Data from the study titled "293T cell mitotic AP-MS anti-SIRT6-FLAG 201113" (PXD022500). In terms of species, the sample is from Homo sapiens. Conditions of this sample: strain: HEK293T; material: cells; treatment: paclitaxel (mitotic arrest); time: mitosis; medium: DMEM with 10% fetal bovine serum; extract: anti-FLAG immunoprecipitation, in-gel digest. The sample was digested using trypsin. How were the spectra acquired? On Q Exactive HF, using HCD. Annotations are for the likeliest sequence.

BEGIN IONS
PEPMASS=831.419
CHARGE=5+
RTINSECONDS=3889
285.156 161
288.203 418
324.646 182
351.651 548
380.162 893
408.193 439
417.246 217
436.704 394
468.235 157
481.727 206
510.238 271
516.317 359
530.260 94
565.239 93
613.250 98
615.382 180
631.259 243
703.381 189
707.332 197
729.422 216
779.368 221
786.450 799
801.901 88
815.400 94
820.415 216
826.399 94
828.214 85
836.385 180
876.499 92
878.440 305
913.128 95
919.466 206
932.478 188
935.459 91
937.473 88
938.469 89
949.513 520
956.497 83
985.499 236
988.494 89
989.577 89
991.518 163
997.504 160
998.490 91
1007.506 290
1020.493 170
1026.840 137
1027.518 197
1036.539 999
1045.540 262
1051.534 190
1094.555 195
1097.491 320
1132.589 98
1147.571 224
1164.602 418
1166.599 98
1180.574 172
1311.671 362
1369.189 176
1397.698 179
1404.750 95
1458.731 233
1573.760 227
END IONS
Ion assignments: y9+ (1036.539), y7+ (786.450), b6++ (351.651), y8+ (949.513), b7++ (408.193), y2+ (288.203), y10+ (1164.602), y11+ (1311.671), y4+ (516.317), y17-NH3++ (1007.506), internal-FFQS (510.238), y12+ (1458.731), y13+ (1573.760), y10-NH3+ (1147.571), y3+ (417.246), y6+ (729.422), b8++ (481.727), y8-NH3+ (932.478), y5+ (615.382), y23++ (1397.698), internal-IGN (285.156), y26+++ (1026.840), internal-PDSHQ (565.239)
Interpretation: HPDSHQLFIGNLPHEVDK[Carboxymethyl]SELKDFFQSYGNVVELR
Assignment confidence: 30%
Other candidates: HPDSHQLFIGNLPHEVDKSELK[Carboxymethyl]DFFQSYGNVVELR (prob. 30%); none of these (prob. 40%)
The doubt is over which residue is modified.